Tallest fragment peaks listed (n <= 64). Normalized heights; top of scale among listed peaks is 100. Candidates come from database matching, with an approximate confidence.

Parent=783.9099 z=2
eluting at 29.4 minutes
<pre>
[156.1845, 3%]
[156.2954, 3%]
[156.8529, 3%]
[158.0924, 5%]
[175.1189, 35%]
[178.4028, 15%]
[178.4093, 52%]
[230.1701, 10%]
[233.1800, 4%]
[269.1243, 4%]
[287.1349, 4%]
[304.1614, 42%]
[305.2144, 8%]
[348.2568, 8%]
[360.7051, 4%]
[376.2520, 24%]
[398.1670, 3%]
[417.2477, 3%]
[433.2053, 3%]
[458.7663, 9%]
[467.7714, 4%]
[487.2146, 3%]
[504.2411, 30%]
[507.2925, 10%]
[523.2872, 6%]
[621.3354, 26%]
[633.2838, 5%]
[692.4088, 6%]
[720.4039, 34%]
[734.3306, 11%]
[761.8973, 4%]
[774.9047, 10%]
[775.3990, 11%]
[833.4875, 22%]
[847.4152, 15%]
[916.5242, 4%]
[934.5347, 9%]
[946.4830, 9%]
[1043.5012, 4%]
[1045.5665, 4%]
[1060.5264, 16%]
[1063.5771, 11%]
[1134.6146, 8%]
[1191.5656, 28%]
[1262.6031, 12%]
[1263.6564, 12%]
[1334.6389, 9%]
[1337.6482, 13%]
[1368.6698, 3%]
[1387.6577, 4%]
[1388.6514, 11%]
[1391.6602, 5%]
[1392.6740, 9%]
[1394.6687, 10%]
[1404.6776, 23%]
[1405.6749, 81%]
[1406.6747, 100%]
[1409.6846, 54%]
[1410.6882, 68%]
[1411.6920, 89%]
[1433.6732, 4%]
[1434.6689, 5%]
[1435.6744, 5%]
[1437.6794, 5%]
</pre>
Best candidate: [TMTpro]-AMNVLTEAEER, very high
Explained intensity: 40% | Bond coverage: 10 of 10
Explained peaks: 175.1189 -> y(1) | 304.1614 -> y(2) | 433.2053 -> y(3) | 504.2411 -> y(4) | 633.2838 -> y(5) | 734.3306 -> y(6) | 847.4152 -> y(7) | 946.4830 -> y(8) | 1060.5264 -> y(9) | 1191.5656 -> y(10) | 376.2520 -> b(1) | 507.2925 -> b(2) | 621.3354 -> b(3) | 720.4039 -> b(4) | 833.4875 -> b(5) | 934.5347 -> b(6) | 1063.5771 -> b(7) | 1134.6146 -> b(8) | 1263.6564 -> b(9) | 158.0924 -> y(1)-NH3 | 287.1349 -> y(2)-NH3 | 487.2146 -> y(4)-NH3 | 1043.5012 -> y(9)-NH3 | 916.5242 -> b(6)-H2O | 1045.5665 -> b(7)-H2O | 348.2568 -> a(1) | 692.4088 -> a(4) | 774.9047 -> prec-H2O++ | 775.3990 -> prec-NH3++ | 305.2144 -> cleaved tag

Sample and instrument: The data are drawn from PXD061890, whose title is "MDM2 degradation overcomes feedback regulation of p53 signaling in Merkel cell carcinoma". The sample was taken from Homo sapiens. Cells lysed in 8 M urea/EPPS, reduced (TCEP), alkylated (iodoacetamide), methanol-chloroform precipitated, trypsin digested, TMT labelled and fractionated; analysed on Orbitrap Fusion Lumos. Digestion of the proteins employed trypsin. The peptide ions were fragmented by HCD; the mass spectrometer was Orbitrap Fusion Lumos.